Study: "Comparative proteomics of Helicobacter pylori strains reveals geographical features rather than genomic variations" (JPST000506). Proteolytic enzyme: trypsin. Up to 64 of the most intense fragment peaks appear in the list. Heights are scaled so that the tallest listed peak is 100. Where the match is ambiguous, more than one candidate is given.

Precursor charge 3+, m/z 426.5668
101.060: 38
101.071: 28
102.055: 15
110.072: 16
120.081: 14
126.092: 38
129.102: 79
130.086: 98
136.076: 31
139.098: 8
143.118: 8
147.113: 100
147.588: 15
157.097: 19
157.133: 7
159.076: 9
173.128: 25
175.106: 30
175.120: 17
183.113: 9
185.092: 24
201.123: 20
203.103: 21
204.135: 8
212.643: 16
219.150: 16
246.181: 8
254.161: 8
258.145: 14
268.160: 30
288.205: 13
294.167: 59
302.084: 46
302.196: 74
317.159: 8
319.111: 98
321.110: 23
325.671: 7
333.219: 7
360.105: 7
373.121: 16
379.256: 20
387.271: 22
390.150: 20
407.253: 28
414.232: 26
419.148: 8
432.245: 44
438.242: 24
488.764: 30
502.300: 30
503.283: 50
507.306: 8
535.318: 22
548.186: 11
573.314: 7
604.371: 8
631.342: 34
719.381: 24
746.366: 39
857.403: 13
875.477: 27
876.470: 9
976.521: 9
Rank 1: TTVTGVEM[+57.0215]VRK [60%]; alternatively TTVTGVE[+57.0215]MVRK [10%]; alternatively none of these [30%]
The peaks do not settle the modification site.
Precursor neutral mass: 1276.679 Da
What each peak is under the best match:
- 147.113: y1
- 719.381: y5
- 875.477: y7
- 438.242: y7^2
- 976.521: y8
- 488.764: y8^2
- 203.103: b2
- 129.102: y1-H2O
- 130.086: y1-NH3
- 573.314: y4-NH3
- 185.092: b2-H2O
- 175.106: a2
- 258.145: VTG internal
- 102.055: Imm-E